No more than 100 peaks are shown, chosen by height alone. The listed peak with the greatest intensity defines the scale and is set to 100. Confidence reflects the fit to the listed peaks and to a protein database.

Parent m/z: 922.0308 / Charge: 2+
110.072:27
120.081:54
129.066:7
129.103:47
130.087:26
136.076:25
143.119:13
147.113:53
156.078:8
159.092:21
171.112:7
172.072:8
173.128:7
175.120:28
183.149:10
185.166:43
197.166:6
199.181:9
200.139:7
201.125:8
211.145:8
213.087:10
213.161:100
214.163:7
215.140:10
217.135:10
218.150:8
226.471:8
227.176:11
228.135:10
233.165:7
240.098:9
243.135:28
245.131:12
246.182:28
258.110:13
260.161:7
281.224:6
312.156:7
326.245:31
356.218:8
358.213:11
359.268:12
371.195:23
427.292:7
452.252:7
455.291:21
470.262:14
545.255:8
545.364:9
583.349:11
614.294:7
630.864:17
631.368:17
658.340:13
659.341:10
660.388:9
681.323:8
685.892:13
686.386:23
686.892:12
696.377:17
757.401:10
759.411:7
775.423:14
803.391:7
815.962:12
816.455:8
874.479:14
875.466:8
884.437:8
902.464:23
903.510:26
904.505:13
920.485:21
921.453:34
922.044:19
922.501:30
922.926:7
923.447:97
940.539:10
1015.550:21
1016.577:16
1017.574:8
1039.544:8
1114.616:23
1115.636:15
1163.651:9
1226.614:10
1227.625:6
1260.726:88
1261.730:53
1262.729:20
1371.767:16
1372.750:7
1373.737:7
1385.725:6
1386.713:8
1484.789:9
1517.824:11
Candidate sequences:
1) VLLEQPFIKDDSVLVK (secure, 99%)
PTMs: none
Elemental formula: C86H143N19O25
Monoisotopic mass: 1842.0503 Da
Error: -1.7 ppm
Cleavages seen: 13 of 15
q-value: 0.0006
Neutral mass: 1842.047 Da
Specificity: one end was not made by the enzyme
Residues the ladder does not order: V1-L2, F7-I8
Ion assignments:
147.113 y1
246.182 y2
359.268 y3
545.364 y5
660.388 y6
775.423 y7
903.510 y8
1163.651 y10
1260.726 y11
630.864 y11 2+
1517.824 y13
759.411 y13 2+
815.962 y14 2+
213.161 b2
326.245 b3
455.291 b4
583.349 b5
940.539 b8
1385.725 b12
1484.789 b13
129.103 y1-H2O
130.087 y1-NH3
757.401 y7-H2O
1371.767 y12-NH3
685.892 y12-H2O 2+
686.386 y12-NH3 2+
185.166 a2
427.292 a4
199.181 internal LL-CO
215.140 internal LE-CO
217.135 internal PF-CO
227.176 internal LL
240.098 internal EQ-H2O
243.135 internal LE
245.131 internal PF
258.110 internal EQ
356.218 internal LLE
358.213 internal PFI
371.195 internal LEQ
120.081 Imm-F
214.163 b2 iso1
631.368 y11 2+ iso1
686.892 y12-NH3 2+ iso1
904.505 y8 iso1
1261.730 y11 iso1
1262.729 y11 iso2

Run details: Peptides were produced with trypsin as the protease. Fragmented by HCD.